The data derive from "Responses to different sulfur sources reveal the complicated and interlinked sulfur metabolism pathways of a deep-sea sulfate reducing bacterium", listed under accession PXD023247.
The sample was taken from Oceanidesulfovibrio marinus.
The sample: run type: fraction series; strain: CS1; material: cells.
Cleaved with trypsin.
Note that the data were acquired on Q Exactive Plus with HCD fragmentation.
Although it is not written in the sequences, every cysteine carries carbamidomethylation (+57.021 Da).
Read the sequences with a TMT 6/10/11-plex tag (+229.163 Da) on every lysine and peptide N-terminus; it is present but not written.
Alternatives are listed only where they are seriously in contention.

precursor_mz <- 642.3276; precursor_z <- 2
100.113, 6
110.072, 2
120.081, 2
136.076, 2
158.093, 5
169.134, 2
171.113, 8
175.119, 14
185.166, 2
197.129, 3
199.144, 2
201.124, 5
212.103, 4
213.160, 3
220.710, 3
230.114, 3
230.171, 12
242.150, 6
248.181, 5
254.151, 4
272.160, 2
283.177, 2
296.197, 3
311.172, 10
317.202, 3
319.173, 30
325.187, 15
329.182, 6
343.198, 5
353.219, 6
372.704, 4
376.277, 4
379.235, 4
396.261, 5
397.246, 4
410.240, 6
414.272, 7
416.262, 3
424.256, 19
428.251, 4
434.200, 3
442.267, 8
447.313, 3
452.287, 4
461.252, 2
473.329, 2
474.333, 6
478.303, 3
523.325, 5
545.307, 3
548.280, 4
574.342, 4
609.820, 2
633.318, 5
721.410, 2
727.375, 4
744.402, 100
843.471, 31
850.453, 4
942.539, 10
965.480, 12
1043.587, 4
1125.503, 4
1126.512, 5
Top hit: SSGLFEDGSR
Confidence in the match: 99%
Close rivals: none
PTMs: only the fixed ones
Elemental formula: C51[13C]4H87N14[15N]O20
Theoretical neutral mass: 1282.6356 Da
Precursor error: +3.9 ppm
Bonds covered: 7 of 9
Fragment matches:
Imm-F 120.081
y1-NH3 158.093
y1 175.119
intact tag 230.171
b1 317.202
y3 319.173
y4 434.200
b3 461.252
b4 574.342
precursor-H2O 2+ 633.318
b5 721.410
b6 850.453
b7 965.480